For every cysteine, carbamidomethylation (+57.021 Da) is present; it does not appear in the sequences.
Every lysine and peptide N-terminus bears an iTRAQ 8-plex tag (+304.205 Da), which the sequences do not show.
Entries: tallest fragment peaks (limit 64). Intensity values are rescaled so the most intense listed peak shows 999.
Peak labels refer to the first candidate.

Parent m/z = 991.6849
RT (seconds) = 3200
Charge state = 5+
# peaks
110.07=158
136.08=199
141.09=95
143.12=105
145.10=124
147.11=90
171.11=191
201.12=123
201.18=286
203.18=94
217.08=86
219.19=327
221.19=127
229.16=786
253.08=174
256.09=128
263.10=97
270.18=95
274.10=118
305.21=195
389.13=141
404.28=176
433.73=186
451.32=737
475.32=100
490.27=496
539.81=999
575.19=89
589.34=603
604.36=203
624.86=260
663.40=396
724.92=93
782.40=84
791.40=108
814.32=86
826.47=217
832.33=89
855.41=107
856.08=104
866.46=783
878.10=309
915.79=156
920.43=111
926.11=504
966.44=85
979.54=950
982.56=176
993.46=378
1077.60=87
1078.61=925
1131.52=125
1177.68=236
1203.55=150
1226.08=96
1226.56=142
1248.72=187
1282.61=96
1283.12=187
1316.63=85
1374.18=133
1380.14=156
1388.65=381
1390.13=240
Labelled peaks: y1 +K at 451.32; y3 +PD at 663.40; y4 +Y at 826.47; y6 +GV at 982.56; y11++ at 782.40; y18++ at 1226.56; y19++ +L at 1283.12; y21++ +PN at 1388.65; y21+++ at 926.11; b2 +GL at 475.32; b3 +E at 604.36; b5 +FD at 866.46; b6 +L at 979.54; b7 +V at 1078.61; b8 +V at 1177.68; b9 +A at 1248.72; y21-NH3++ at 1380.14; int VA-CO at 143.12; int VA at 171.11; int VT at 201.12; int TD at 217.08; int TDG-H2O at 256.09; int FD at 263.10; int VVA at 270.18; int TDG at 274.10; int TDGD at 389.13; imm(H) at 110.07; imm(Y) at 136.08
Candidate peptides:
  GLEFDLVVAVTDGDADSAVPNLHENTEYN(deam)HYGSHGVYPDK (confidence 30%)
  GLEFDLVVAVTDGDADSAVPNLHEN(deam)TEYNHYGSHGVYPDK (confidence 25%)
  GLEFDLVVAVTDGDADSAVPN(deam)LHENTEYNHYGSHGVYPDK (confidence 25%)
  GLEFDLVVAVTDGDADSAVPNLHENTEYNHYGSHGVYPDK selected as M+1 (confidence 5%)

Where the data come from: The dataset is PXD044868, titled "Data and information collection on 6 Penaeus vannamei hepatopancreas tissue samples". The specimen is from Penaeus vannamei. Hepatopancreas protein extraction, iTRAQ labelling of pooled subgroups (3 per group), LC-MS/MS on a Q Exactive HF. Sample conditions: material: hepatopancreas; treatment: white spot syndrome virus infection; time: 12 h post infection. The peptides result from digestion with trypsin. Instrument = Q Exactive HF.